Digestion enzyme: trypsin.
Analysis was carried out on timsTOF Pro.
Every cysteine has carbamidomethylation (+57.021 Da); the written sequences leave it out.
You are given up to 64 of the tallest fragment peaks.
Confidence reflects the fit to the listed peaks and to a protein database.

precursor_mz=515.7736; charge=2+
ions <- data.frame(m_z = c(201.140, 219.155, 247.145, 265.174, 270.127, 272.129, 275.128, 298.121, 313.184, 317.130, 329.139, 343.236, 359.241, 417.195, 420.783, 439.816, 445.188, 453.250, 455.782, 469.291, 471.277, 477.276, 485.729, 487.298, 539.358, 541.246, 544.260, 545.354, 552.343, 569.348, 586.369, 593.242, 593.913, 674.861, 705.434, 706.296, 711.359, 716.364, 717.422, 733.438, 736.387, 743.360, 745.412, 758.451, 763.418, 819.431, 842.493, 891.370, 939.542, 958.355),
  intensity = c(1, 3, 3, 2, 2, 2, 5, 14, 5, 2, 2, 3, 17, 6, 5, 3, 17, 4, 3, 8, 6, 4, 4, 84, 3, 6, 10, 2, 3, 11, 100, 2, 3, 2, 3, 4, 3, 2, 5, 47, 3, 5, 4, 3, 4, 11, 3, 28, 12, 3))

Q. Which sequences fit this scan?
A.
1. [Gln->pyro-Glu]-QWFVQAIR: confident

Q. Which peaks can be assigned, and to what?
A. {"internal FV": 247.145, "a2": 270.127, "b2": 298.121, "y3": 359.241, "a3": 417.195, "b3": 445.188, "y4-18": 469.291, "y4": 487.298, "b4": 544.260, "y5-17": 569.348, "y5": 586.369, "y6": 733.438, "b6": 743.360}

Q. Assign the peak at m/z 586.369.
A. m/z 586.369 is y5: the last 5 residues (VQAIR), charge 1+.

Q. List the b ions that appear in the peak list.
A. b2, b3, b4 and b6.

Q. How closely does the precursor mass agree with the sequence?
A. The expected m/z is 515.7771, making the error -6.7 ppm.